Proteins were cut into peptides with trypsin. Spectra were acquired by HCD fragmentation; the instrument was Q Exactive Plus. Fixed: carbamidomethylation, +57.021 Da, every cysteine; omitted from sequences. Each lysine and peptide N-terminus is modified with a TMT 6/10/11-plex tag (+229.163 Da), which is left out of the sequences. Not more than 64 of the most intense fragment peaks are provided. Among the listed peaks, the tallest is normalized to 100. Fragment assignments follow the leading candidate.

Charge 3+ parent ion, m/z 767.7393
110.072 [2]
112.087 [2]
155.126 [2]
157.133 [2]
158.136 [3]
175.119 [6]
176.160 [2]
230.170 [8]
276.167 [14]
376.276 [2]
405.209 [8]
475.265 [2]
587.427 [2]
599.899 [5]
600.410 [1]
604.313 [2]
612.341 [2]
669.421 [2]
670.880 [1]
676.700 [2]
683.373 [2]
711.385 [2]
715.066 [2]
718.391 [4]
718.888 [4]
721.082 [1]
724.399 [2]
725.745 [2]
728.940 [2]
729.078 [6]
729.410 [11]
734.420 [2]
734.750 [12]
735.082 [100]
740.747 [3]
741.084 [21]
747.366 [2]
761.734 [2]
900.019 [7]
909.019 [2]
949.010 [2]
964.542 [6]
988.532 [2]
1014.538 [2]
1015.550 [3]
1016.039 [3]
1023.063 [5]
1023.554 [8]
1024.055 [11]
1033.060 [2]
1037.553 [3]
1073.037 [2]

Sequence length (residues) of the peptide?
Peptide length = 13 residues.

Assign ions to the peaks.
| m/z | ion |
|---|---|
| 175.12 | y1 |
| 276.17 | y2 |
| 405.21 | y3 |
| 747.37 | y6 |
| 587.43 | b1 |
| 949.01 | b10^2 |
| 599.90 | b5-H3PO4^2 |
| 728.94 | b7-H3PO4^2 |
| 900.02 | b10-H3PO4^2 |
| 964.54 | b11-H3PO4^2 |
| 735.08 | precursor-H3PO4^3 |
| 761.73 | precursor-H2O^3 |
| 112.09 | immonium R-NH3 |
| 230.17 | tag ion |

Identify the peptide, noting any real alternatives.
* KQKGS[Phospho]EENLDETR (prob. 99%)

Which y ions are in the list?
y1, y2, y3 and y6.

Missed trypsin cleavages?
Yes, 2: after K1 and K3.